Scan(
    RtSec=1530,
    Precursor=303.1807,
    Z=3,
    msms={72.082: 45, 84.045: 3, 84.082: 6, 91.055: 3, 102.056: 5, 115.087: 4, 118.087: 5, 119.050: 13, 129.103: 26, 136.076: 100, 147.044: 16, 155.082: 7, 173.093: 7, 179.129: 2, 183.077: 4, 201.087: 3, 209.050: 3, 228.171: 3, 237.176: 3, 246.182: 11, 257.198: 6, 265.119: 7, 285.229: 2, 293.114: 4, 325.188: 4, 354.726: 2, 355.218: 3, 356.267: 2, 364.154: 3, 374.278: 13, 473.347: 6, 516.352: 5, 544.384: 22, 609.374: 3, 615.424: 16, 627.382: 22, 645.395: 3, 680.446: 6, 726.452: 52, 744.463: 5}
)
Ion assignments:
- y1 +V, 118.087
- y2 +K, 246.182
- y3 +K, 374.278
- y4 +V, 473.347
- y4^2+, 237.176
- y5 +A, 544.384
- y6 +A, 615.424
- y7 +E, 744.463
- b2 +YE, 293.114
- b3 +A, 364.154
- y2-H2O, 228.171
- y3-H2O, 356.267
- y3-NH3^2+, 179.129
- y7-H2O, 726.452
- a2, 265.119
- int(EA-CO), 173.093
- int(EA-H2O), 183.077
- int(EA), 201.087
- int(KK), 257.198
- immonium V, 72.082
- immonium E-H2O, 84.045
- immonium K-NH3, 84.082
- immonium E, 102.056
- immonium Y, 136.076
ID: YEAAVKKV (very high)
Calculated mass: 906.5175 Da; Share of listed intensity explained: 73%; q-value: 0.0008; Protein: N-alpha-acetyltransferase 25, NatB auxiliary subunit (NAA25, Q14CX7); Position in protein: 102-109; Organism: Homo sapiens; Neutral mass: 906.520 Da

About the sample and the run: This sample is of Homo sapiens origin. Sample conditions: extract: MHC class I immunoprecipitated peptides. The samples were not digested with a protease. Spectra were acquired on orbitrap.